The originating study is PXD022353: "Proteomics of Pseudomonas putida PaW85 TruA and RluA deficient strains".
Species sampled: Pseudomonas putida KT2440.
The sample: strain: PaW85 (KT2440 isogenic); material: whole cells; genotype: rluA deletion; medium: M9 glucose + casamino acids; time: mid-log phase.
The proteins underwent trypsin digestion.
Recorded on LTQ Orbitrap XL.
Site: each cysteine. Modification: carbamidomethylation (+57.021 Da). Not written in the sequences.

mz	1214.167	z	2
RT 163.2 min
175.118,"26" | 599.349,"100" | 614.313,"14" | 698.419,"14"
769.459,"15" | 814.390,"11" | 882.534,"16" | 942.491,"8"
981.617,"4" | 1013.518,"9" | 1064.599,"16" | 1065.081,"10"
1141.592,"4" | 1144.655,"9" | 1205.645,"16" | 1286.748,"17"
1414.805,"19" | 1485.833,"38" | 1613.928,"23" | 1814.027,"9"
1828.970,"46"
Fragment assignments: y1 +R = 175.12, y5 = 599.35, y6 +V = 698.42, y7 +A = 769.46, y8 +L = 882.53, y9 +V = 981.62, y10 +Y = 1144.66, y12 +AA = 1286.75, y13 +Q = 1414.81, y14 +A = 1485.83, y15 +K = 1613.93, y17 +AE = 1814.03, y20++ +AKD = 1064.60, b6 = 614.31, b8 +AE = 814.39, b9 +K = 942.49, b10 +A = 1013.52, b11 +Q = 1141.59, b18 = 1828.97, p-NH3++ = 1205.65
Sequences that fit:
1. AIDAKDAEKAQAAYVLAVPVIDR [almost certain]
Mods: none
Calculated monoisotopic mass: 2426.3169 Da
Intensity explained: 98%
Bond coverage: 13 of 22
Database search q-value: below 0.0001
Protein match: Small ribosomal subunit protein bS20 (rpsT, Q88Q95)
Residues: 38-60
Precursor neutral mass: 2426.319 Da
Residues the ladder does not order: A1-D3, A4-D6, A7-E8, P19-D22